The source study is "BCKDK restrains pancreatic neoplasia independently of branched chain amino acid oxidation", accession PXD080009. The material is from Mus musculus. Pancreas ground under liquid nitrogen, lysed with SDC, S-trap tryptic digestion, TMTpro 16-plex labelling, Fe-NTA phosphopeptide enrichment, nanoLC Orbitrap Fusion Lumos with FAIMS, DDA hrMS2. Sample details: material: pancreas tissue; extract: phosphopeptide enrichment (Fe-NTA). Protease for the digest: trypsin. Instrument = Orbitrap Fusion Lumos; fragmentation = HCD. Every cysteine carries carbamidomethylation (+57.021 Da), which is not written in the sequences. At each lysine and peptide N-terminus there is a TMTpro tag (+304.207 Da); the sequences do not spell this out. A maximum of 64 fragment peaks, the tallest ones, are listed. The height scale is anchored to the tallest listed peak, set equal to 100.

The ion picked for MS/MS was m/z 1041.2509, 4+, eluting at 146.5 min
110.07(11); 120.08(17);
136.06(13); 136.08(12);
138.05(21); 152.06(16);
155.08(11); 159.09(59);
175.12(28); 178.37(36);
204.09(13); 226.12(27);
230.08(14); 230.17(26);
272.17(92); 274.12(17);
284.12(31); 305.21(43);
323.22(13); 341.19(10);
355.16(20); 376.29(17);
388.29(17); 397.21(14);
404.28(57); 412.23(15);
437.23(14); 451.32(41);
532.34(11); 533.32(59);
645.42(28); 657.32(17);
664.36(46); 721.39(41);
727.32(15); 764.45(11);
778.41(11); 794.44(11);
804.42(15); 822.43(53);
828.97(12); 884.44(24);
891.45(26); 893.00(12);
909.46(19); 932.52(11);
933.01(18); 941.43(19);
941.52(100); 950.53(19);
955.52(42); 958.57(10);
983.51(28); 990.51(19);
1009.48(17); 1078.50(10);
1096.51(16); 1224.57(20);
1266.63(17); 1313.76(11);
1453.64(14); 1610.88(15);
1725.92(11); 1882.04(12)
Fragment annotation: 175.12 = y1, 272.17 = y2, 990.51 = y14++, 404.28 = b1, 533.32 = b2, 664.36 = b3, 721.39 = b4, 822.43 = b5, 909.46 = b6, 341.19 = y3-H3PO4, 412.23 = y4-H3PO4, 958.57 = y6-H3PO4, 1313.76 = y9-H3PO4, 764.45 = y11-H3PO4++, 828.97 = y12-H3PO4++, 893.00 = y13-H3PO4++, 1882.04 = y14-H3PO4, 941.52 = y14-H3PO4++, 804.42 = b5-H2O, 891.45 = b6-H2O, 376.29 = a1, 794.44 = a5, 226.12 = internal PQ, 230.08 = internal ND, 274.12 = internal SW, 355.16 = internal PQE, 159.09 = imm. W, 305.21 = whole tag
Proposed peptide: VEMGTSS(+79.97)QNDVDM(+15.99)SWIPQETLNQINKAS(+79.97)PR via the M+2 peak
Match confidence: 50%
Also possible: VEMGTSSQNDVDM(+15.99)S(+79.97)WIPQETLNQINKAS(+79.97)PR via the M+2 peak, probability 35%
The fragments leave the site open.
Measured neutral mass: 4160.974 Da (M+2 peak)